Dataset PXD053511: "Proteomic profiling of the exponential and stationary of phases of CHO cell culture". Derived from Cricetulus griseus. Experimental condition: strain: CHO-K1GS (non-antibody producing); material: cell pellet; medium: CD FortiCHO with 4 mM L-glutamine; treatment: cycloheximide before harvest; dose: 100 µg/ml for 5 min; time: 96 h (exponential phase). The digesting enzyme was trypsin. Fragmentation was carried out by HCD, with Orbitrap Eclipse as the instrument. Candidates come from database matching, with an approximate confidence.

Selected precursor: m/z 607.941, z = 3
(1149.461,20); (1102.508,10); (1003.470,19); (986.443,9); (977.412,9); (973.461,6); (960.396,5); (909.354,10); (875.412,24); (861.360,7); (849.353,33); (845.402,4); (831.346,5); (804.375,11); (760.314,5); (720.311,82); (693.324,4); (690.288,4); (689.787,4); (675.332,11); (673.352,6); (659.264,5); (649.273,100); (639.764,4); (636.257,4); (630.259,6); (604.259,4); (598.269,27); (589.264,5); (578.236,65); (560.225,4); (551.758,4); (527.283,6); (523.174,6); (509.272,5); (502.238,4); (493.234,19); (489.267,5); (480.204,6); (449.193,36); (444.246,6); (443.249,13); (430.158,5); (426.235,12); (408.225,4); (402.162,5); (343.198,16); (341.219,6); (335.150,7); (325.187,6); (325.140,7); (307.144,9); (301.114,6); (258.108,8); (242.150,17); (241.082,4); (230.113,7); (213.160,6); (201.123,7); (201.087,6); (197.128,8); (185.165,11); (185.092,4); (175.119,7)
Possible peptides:
* AAVTTTQGDQEAAENC[Carbamidomethyl]R	confident, 99%
PTMs: carbamidomethylation on C16; Monoisotopic mass: 1820.7959 Da; Matched intensity: 67%; Bonds covered: 12 of 16; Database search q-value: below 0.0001; Residues whose order the peaks leave open: A1-V3, T6-Q7, G8-D9
Fragment ions:
175.12 → y1
201.09 → internal EA
201.12 → internal VT
230.11 → internal TQ
242.15 → b3
258.11 → internal QE
301.11 → internal QGD
325.14 → y5++
325.19 → b4-H2O
335.15 → y2
343.20 → b4
402.16 → internal TQGD
426.24 → b5-H2O
430.16 → internal GDQE
444.25 → b5
449.19 → y3
480.20 → y8-H2O++
527.28 → b6-H2O
560.23 → y4-H2O
578.24 → y4
630.26 → y11-H2O++
649.27 → y5
673.35 → b7
689.79 → y12++
690.29 → y12++ iso1
720.31 → y6
831.35 → y7-H2O
845.40 → b9
849.35 → y7
973.46 → b10
977.41 → y8
1102.51 → b11
1149.46 → y10
Further peaks fit a co-eluting peptide: IVQAEGEAEAAK [z=2] - b2 213.16, b3 341.22, y5 489.27, y7 675.33, y8 804.38, y9 875.41, y10 1003.47